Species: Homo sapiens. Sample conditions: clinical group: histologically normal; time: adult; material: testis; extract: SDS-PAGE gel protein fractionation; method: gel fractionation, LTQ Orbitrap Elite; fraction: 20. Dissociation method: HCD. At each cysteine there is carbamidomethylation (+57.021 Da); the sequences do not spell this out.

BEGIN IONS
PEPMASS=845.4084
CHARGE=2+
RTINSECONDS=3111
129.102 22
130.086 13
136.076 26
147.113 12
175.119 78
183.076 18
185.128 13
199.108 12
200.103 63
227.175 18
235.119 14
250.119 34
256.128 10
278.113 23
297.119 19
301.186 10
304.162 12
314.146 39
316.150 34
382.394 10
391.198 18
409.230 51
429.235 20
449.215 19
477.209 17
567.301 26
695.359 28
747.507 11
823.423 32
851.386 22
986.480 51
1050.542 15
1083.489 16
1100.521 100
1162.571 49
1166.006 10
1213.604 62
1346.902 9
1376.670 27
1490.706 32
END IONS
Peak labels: 175.119 -> y1 +R, 409.230 -> y3 +PH, 567.301 -> y5 +GT, 695.359 -> y6 +Q, 823.423 -> y7 +Q, 986.480 -> y8 +Y, 1100.521 -> y9 +N, 1213.604 -> y10 +I, 1376.670 -> y11 +Y, 1490.706 -> y12 +N, 200.103 -> b2 +AQ, 314.146 -> b3 +N, 477.209 -> b4 +Y, 1083.489 -> y9-NH3, 183.076 -> b2-NH3, 297.119 -> b3-NH3, 449.215 -> a4, 199.108 -> internal TP, 235.119 -> internal PH, 250.119 -> internal NY-CO, 256.128 -> internal GTP, 278.113 -> internal NY, 391.198 -> internal NYI, 136.076 -> Imm-Y
Peptide: AQNYINYQQGTPHR (99%)
Molecular formula: C73H108N24O23; Theoretical neutral mass: 1688.8019 Da; Error: +0.2 ppm; Cleavages seen: 10 of 13; Protein: Latexin (LXN, Q9BS40); Position in protein: 17-30; Protein's organism: Homo sapiens